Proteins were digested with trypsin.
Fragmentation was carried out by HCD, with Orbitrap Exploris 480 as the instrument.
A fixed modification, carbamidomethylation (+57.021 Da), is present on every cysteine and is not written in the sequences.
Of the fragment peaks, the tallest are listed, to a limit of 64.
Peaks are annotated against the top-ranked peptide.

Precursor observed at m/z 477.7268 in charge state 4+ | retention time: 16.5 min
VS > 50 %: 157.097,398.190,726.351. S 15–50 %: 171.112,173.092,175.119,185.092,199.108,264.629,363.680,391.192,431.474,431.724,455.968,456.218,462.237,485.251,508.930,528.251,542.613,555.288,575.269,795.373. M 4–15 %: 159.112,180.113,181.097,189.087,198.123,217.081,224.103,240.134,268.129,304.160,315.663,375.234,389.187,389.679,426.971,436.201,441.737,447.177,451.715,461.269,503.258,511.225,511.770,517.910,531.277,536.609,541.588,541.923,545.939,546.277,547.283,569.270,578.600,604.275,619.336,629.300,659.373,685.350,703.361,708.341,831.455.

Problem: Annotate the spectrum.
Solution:
175.119,y1
304.160,y2
391.192,y3
528.251,y4
264.629,y4++
629.300,y5
726.351,y6
363.680,y6++
447.177,y7++
511.225,y8++
604.275,y10++
517.910,y13+++
541.588,y14+++
575.269,y15+++
455.968,y16++++
185.092,b2
578.600,b16+++
708.341,y6-H2O
795.373,y7-H3PO4
398.190,y7-H3PO4++
462.237,y8-H3PO4++
511.770,y9-H3PO4++
555.288,y10-H3PO4++
619.336,y11-H3PO4++
268.129,b3-H2O
157.097,a2
171.112,internal-PT-CO
173.092,internal-TA
181.097,internal-PT-H2O
189.087,internal-SE-CO
199.108,internal-PT
217.081,internal-SE
456.218,y16++++ isotope
541.923,y14+++ isotope

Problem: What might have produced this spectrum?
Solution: SPTASEKSVKS(ph)PTHSER
P(correct): 0.99
Competing matches: none in contention